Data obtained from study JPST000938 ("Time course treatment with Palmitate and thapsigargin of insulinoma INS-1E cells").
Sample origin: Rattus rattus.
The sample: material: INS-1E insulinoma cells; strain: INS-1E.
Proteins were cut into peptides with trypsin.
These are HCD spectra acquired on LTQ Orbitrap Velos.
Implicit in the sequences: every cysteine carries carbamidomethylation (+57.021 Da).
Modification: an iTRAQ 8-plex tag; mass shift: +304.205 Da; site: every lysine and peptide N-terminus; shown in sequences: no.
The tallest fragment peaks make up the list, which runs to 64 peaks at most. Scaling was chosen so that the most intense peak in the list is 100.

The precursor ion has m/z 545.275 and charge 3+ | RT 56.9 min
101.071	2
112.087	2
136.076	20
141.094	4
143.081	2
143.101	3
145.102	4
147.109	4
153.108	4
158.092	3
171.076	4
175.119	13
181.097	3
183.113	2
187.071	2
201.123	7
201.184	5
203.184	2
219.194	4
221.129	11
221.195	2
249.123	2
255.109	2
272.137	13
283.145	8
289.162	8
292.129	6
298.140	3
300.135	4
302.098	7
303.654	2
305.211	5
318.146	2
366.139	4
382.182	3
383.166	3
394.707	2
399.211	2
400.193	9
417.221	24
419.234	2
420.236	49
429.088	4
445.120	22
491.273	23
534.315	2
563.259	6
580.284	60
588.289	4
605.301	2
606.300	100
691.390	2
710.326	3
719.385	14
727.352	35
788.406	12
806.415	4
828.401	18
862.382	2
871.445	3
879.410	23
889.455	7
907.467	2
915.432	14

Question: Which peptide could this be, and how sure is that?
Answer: N[Deamidated]ADLSTFYQNR
Probability: 0.99

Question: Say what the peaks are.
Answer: imm(Q) (101.071), imm(R-NH3) (112.087), imm(Y) (136.076), y1-NH3 (158.092), y1 (175.119), int LS-H2O (183.113), int AD (187.071), int LS (201.123), int TF-CO (221.129), int TF (249.123), y2-NH3 (272.137), y2 (289.162), int YQ (292.129), tag ion (305.211), y3-H2O (399.211), y3-NH3 (400.193), y3 (417.221), b1 (420.236), b2 (491.273), y4-NH3 (563.259), y4 (580.284), b3-H2O (588.289), b3 (606.300), a4 (691.390), y5-NH3 (710.326), b4 (719.385), y5 (727.352), b5-H2O (788.406), b5 (806.415), y6 (828.401), b6-H2O (889.455), b6 (907.467), y7 (915.432)